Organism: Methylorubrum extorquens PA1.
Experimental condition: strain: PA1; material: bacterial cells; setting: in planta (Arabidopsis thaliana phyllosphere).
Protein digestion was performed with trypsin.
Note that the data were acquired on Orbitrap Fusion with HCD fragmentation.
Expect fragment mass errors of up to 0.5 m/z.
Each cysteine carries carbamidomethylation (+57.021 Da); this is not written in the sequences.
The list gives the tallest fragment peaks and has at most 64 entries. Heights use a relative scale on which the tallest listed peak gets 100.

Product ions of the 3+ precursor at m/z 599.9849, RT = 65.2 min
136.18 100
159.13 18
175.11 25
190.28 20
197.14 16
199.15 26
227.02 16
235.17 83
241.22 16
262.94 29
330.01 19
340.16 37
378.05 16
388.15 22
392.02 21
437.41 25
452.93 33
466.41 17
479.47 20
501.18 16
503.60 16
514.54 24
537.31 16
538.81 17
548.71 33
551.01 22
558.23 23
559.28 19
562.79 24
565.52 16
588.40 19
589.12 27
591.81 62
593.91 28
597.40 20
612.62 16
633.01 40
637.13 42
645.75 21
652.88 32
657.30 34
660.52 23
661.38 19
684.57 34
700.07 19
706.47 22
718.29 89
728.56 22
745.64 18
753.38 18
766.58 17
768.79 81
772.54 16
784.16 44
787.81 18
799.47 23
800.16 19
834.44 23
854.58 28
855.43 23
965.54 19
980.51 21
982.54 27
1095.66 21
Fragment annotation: y6 684.57; y8 +AV 854.58; y9 +Q 982.54; y10 +L 1095.66; y10^2 548.71; y13^2 +PEL 718.29; y14^2 +T 768.79; b10^2 558.23; y4-H2O 466.41; a2 235.17; imm(Y) 136.18
Proposed sequence: YVTPELLQAVAEEHAK [90%]
PTMs: none
Elemental formula: C81H128N20O26
Calculated monoisotopic mass: 1796.9309 Da
Mass error: +1.1 ppm
Intensity explained: 30%
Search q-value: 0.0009
Order taken from the database: Y1-V2, P4-L6, A9-V10, A11-K16